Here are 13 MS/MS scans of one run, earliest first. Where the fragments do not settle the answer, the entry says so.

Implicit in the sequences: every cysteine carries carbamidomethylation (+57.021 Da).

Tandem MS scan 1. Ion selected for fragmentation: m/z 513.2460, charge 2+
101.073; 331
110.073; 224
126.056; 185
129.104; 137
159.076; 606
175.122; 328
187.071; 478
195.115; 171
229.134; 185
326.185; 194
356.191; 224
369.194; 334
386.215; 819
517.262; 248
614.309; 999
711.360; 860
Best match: DAQPPMPGGR (95%)
Modifications: none; Theoretical neutral mass: 1024.4760 Da; Precursor error: +1.4 ppm; From protein: PPMP II antigen Cs3 (E9KZF3); Taxon: Clonorchis sinensis; Order not fixed by the main ion series: D1-A2, P7-G9
Peaks accounted for: 175.122 (y1), 386.215 (y4), 517.262 (y5), 614.309 (y6), 711.360 (y7), 187.071 (b2), 159.076 (a2)

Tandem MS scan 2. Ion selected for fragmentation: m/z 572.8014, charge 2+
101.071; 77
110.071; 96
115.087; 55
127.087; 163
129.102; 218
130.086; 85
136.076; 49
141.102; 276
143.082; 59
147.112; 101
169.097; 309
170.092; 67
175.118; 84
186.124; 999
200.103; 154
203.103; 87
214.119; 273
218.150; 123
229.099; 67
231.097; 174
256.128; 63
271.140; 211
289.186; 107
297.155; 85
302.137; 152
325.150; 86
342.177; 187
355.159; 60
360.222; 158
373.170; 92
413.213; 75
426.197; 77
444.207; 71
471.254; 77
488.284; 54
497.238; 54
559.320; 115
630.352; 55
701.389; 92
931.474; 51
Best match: NVTEAAAQAAAK (99%)
Modifications: none; Theoretical neutral mass: 1143.5884 Da; Precursor error: -0.1 ppm; Order not fixed by the main ion series: N1-V2, T3-E4
Peaks accounted for: 147.112 (y1), 218.150 (y2), 289.186 (y3), 360.222 (y4), 488.284 (y5), 559.320 (y6), 630.352 (y7), 701.389 (y8), 931.474 (y10), 214.119 (b2), 444.207 (b4), 129.102 (y1-H2O), 130.086 (y1-NH3), 471.254 (y5-NH3), 297.155 (b3-H2O), 426.197 (b4-H2O), 497.238 (b5-H2O), 186.124 (a2), 115.087 (internal-AA-CO), 143.082 (internal-AA), 200.103 (internal-AQ), 203.103 (internal-TE-CO), 231.097 (internal-TE), 271.140 (internal-AAQ), 342.177 (internal-AAAQ), 373.170 (internal-TEAA), 101.071 (imm(Q))

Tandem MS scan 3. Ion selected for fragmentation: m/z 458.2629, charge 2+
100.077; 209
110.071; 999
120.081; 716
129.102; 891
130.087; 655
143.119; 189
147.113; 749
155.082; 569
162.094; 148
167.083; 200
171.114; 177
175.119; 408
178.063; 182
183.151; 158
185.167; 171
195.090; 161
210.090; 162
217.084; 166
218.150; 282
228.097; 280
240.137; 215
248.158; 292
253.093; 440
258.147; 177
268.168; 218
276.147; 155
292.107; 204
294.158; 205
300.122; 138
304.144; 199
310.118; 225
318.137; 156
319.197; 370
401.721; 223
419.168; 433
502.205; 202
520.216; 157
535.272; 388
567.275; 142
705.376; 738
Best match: LPGISETAK (98%)
Modifications: none; Theoretical neutral mass: 914.5073 Da; Precursor error: +4.3 ppm; From protein: Succinate dehydrogenase flavoprotein subunit 1 SDH1 (CSKR_112810, A0A8T1MTS0); Taxon: Clonorchis sinensis; Order not fixed by the main ion series: S5-E6
Peaks accounted for: 147.113 (y1), 218.150 (y2), 319.197 (y3), 535.272 (y5), 705.376 (y7), 401.721 (y8 2+), 268.168 (b3), 129.102 (y1-H2O), 130.087 (y1-NH3), 183.151 (a2), 240.137 (internal-GIS-H2O), 258.147 (internal-GIS)

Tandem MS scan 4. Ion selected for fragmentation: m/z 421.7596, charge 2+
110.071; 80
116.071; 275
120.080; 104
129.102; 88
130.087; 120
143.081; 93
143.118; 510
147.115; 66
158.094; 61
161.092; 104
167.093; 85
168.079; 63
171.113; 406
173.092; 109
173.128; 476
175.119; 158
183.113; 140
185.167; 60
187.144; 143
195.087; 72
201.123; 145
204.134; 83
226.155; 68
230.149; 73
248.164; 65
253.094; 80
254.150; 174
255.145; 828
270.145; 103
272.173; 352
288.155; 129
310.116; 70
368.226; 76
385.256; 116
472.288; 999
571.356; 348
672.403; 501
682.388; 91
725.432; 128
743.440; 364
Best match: VATVSLPR (95%)
Modifications: none; Theoretical neutral mass: 841.5022 Da; Precursor error: +3.0 ppm; From protein: Trypsin (P00761); Taxon: Sus scrofa; Order not fixed by the main ion series: T3-V4
Peaks accounted for: 175.119 (y1), 272.173 (y2), 385.256 (y3), 472.288 (y4), 672.403 (y6), 743.440 (y7), 171.113 (b2), 158.094 (y1-NH3), 255.145 (y2-NH3), 368.226 (y3-NH3), 725.432 (y7-H2O), 254.150 (b3-H2O), 143.118 (a2), 173.092 (internal-AT), 173.128 (internal-TV-CO), 183.113 (internal-TV-H2O), 201.123 (internal-TV), 270.145 (internal-TVS-H2O), 288.155 (internal-TVS)

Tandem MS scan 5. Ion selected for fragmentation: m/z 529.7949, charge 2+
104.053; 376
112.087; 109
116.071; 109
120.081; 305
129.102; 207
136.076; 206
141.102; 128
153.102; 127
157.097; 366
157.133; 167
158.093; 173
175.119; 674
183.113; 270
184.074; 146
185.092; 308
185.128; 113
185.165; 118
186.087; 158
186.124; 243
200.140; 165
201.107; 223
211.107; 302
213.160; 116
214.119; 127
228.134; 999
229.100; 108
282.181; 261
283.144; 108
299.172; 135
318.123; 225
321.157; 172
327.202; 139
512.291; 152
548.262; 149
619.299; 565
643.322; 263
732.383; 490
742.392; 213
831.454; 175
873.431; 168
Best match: LNVLANVCR (90%)
Modifications: only the fixed ones; Theoretical neutral mass: 1057.5702 Da; Precursor error: +4.7 ppm; Order not fixed by the main ion series: L1-N2, N6-C8
Peaks accounted for: 175.119 (y1), 548.262 (y4), 619.299 (y5), 732.383 (y6), 831.454 (y7), 228.134 (b2), 327.202 (b3), 158.093 (y1-NH3), 318.123 (y2-NH3), 211.107 (b2-NH3), 200.140 (a2), 157.133 (internal-LA-CO), 185.128 (internal-LA), 185.165 (internal-VL-CO), 186.087 (internal-AN), 186.124 (internal-NV-CO), 213.160 (internal-VL), 214.119 (internal-NV), 299.172 (internal-LAN), 112.087 (imm(R-NH3))

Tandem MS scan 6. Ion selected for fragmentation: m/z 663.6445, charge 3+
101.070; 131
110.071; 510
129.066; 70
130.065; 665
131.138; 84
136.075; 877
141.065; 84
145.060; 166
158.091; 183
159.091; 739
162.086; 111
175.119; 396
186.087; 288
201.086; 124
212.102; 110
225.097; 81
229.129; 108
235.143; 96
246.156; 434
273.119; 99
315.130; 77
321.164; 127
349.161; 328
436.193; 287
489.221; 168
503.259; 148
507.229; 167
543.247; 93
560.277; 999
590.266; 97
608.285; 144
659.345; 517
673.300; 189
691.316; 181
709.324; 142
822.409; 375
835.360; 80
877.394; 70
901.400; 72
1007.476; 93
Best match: no confident match

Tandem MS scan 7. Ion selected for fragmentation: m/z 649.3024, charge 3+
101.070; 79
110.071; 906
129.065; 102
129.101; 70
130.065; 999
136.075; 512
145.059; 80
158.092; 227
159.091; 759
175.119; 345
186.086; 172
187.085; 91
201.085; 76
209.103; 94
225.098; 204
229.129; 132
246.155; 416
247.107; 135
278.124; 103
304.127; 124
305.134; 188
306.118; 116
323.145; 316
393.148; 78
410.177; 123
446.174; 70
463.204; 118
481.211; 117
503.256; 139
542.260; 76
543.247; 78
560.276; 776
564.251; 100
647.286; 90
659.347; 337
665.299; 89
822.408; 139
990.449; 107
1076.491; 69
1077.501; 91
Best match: no confident match

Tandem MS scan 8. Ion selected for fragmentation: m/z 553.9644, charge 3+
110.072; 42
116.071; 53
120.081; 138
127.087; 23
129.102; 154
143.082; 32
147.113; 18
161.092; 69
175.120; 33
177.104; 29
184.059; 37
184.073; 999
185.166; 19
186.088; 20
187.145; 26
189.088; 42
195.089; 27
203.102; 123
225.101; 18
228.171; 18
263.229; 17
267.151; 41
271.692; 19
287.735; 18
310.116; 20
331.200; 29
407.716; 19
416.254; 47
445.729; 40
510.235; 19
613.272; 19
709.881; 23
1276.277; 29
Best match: unidentified

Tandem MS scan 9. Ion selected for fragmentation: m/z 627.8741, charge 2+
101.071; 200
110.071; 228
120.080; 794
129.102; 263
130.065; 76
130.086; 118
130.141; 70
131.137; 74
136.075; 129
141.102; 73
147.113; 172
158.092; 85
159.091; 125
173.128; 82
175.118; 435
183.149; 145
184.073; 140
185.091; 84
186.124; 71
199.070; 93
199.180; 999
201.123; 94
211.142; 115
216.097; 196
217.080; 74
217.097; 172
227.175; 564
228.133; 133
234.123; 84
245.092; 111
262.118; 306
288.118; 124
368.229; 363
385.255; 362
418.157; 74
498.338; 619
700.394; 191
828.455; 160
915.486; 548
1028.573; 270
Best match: LLLSQSDIPIR (99%)
Modifications: none; Theoretical neutral mass: 1253.7343 Da; Precursor error: -0.5 ppm; Order not fixed by the main ion series: S6-D7, P9-I10
Peaks accounted for: 175.118 (y1), 385.255 (y3), 498.338 (y4), 700.394 (y6), 828.455 (y7), 915.486 (y8), 1028.573 (y9), 227.175 (b2), 158.092 (y1-NH3), 368.229 (y3-NH3), 199.180 (a2), 173.128 (internal-LS-CO), 183.149 (internal-IP-CO), 201.123 (internal-LS), 211.142 (internal-IP), 216.097 (internal-SQ), 418.157 (internal-SQSD), 101.071 (imm(Q))

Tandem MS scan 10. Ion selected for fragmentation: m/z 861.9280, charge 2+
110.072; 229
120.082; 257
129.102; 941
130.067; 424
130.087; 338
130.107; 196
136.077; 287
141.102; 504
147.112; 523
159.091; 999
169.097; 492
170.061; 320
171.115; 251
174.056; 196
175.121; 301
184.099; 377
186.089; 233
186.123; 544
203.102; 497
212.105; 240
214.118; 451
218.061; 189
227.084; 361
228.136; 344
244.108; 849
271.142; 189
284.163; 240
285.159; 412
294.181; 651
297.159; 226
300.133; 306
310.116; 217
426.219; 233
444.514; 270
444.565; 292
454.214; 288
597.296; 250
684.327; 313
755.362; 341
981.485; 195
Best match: no confident match

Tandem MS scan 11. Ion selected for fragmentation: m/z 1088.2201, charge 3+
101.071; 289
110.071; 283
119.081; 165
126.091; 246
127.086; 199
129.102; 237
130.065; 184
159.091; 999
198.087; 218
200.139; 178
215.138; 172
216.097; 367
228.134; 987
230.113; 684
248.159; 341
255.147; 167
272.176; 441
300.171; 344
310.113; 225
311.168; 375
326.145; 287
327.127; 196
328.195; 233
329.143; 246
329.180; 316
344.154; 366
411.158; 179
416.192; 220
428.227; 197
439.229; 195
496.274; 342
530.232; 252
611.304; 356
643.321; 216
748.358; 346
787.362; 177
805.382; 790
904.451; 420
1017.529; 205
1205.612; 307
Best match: INTQWLLTSGTTEANAWK[+42.0106]STLVGHDTFTK (90%)
Modifications: acetylation on K18; Theoretical neutral mass: 3261.6306 Da; Precursor error: +2.4 ppm; From protein: Streptavidin (P22629); Taxon: Streptomyces avidinii; Order not fixed by the main ion series: I1-N2, Q4-W5, L6-K18, S19-T20, T26-F27, T28-K29
Peaks accounted for: 248.159 (y2), 496.274 (y4), 611.304 (y5), 748.358 (y6), 805.382 (y7), 904.451 (y8), 1017.529 (y9), 1205.612 (y11), 228.134 (b2), 329.180 (b3), 643.321 (b5), 129.102 (y1-H2O), 787.362 (y7-H2O), 311.168 (b3-H2O), 439.229 (b4-H2O), 200.139 (a2), 198.087 (internal-NT-H2O), 215.138 (internal-LT), 216.097 (internal-NT), 230.113 (internal-TQ), 272.176 (internal-WL-CO), 300.171 (internal-WL), 310.113 (internal-GHD), 326.145 (internal-NTQ-H2O), 344.154 (internal-NTQ), 411.158 (internal-GHDT), 416.192 (internal-TQW), 428.227 (internal-QWL), 530.232 (internal-NTQW), 101.071 (imm(Q)), 110.071 (imm(H)), 126.091 (imm(K(ac)-NH3)), 159.091 (imm(W))

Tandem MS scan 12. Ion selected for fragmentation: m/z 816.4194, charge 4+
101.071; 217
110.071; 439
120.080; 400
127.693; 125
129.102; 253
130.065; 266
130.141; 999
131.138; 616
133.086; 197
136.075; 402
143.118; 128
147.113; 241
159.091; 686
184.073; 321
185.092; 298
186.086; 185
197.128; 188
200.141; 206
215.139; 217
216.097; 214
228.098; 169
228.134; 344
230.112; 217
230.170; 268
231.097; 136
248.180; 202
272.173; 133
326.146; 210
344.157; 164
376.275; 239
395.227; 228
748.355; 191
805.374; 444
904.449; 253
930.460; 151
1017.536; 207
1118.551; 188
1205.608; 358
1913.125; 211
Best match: INTQWLLTSGTTEANAWK[+42.0106]STLVGHDTFTK (90%)
Modifications: acetylation on K18; Theoretical neutral mass: 3261.6306 Da; Precursor error: +5.5 ppm; From protein: Streptavidin (P22629); Taxon: Streptomyces avidinii; Order not fixed by the main ion series: I1-N2, T3-K18, S19-T20, H24-T26, F27-T28
Peaks accounted for: 147.113 (y1), 395.227 (y3), 748.355 (y6), 805.374 (y7), 904.449 (y8), 1017.536 (y9), 1205.608 (y11), 228.134 (b2), 129.102 (y1-H2O), 200.141 (a2), 326.146 (internal-NTQ-H2O), 344.157 (internal-NTQ), 101.071 (imm(Q)), 110.071 (imm(H)), 120.080 (imm(F)), 143.118 (imm(K(ac))), 159.091 (imm(W))

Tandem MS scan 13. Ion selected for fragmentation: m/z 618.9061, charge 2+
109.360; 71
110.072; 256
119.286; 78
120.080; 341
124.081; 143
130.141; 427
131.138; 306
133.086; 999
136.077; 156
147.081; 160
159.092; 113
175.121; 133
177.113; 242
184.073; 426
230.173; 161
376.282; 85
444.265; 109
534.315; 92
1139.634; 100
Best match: none found

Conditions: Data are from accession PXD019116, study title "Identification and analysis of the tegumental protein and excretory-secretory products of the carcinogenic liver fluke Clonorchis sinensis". Organisms in this study: Rattus norvegicus and Clonorchis sinensis. Sample conditions: time: adult stage. Protein cleavage by trypsin. Instrument | LTQ Orbitrap Elite.